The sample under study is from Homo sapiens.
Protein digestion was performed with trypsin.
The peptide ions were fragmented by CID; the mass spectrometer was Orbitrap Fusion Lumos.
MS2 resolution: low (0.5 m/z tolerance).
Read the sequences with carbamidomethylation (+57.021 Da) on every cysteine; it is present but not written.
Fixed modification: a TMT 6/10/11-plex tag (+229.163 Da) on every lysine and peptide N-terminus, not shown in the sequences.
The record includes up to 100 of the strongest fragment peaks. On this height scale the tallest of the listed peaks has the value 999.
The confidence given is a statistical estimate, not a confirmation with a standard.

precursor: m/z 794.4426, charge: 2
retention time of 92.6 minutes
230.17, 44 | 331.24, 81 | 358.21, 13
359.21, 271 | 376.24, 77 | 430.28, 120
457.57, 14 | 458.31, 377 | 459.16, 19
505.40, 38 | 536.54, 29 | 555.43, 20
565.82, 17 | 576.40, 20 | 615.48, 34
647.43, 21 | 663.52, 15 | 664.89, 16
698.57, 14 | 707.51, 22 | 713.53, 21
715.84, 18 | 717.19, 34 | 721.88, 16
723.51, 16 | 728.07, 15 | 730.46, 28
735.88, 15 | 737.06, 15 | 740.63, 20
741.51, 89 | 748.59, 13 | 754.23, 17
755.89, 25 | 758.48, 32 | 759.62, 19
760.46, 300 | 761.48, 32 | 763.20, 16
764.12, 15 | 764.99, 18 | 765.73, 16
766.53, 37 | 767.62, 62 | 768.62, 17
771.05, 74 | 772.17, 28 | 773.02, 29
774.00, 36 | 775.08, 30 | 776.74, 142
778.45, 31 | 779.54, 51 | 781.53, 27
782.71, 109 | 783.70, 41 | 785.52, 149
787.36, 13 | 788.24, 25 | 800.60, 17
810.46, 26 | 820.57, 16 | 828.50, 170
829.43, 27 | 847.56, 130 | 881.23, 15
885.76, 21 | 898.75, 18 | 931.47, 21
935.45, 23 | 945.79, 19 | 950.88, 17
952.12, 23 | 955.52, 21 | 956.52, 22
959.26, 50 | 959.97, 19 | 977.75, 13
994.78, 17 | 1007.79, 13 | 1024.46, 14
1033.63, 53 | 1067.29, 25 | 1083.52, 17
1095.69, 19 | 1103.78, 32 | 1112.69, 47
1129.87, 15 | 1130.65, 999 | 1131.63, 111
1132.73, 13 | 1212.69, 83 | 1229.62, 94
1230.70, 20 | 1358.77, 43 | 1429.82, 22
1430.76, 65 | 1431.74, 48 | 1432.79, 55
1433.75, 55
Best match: EVPWSPSAEK [near certain]
Molecular formula: C67[13C]8H116N14[15N]2O21; Error: -0.2 ppm; Explained intensity: 61%; Cleavages seen: 8 of 9; Protein match: Protein PRRC2B (PRRC2B, Q5JSZ5)
Peak identities: 331.24: a1, 359.21: b1, 376.24: y1, 430.28: a2, 458.31: b2, 459.16: b2 M+1, 505.40: y2, 576.40: y3, 615.48: y9(2+), 713.53: a4, 741.51: b4, 760.46: y5, 761.48: y5 M+1, 785.52: precursor-18(2+), 810.46: b5-18, 828.50: b5, 847.56: y6, 1033.63: y7, 1112.69: y8-18, 1130.65: y8, 1131.63: y8 M+1, 1212.69: b9, 1229.62: y9, 1230.70: y9 M+1